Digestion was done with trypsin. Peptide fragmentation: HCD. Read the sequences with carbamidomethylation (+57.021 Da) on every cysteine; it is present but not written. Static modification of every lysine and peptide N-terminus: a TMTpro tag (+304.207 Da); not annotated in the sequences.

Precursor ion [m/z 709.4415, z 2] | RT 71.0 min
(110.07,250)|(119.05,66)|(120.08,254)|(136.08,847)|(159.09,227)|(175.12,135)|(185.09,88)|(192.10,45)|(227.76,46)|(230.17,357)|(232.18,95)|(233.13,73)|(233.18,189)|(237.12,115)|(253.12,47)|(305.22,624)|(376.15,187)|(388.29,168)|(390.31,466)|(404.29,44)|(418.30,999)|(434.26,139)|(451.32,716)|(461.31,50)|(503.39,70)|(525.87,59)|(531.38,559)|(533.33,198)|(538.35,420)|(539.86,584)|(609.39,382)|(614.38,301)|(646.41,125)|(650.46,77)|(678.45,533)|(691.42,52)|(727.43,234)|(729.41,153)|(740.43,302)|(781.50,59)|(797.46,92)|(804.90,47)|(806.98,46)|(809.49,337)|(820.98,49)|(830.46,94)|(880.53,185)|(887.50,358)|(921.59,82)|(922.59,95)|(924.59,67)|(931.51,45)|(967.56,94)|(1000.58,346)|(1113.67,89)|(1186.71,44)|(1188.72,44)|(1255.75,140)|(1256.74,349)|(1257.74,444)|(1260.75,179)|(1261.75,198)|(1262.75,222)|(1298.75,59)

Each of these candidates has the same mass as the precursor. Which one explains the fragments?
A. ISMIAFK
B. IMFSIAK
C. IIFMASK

The peptide is IIFMASK (C).

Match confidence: secure
Peak annotations:
m/z 451.32: y(1)
m/z 538.35: y(2)
m/z 609.39: y(3)
m/z 740.43: y(4)
m/z 887.50: y(5)
m/z 1000.58: y(6)
m/z 418.30: b(1)
m/z 531.38: b(2)
m/z 678.45: b(3)
m/z 809.49: b(4)
m/z 880.53: b(5)
m/z 967.56: b(6)
m/z 390.31: a(1)
m/z 503.39: a(2)
m/z 650.46: a(3)
m/z 781.50: a(4)
m/z 120.08: Imm-F
m/z 305.22: whole tag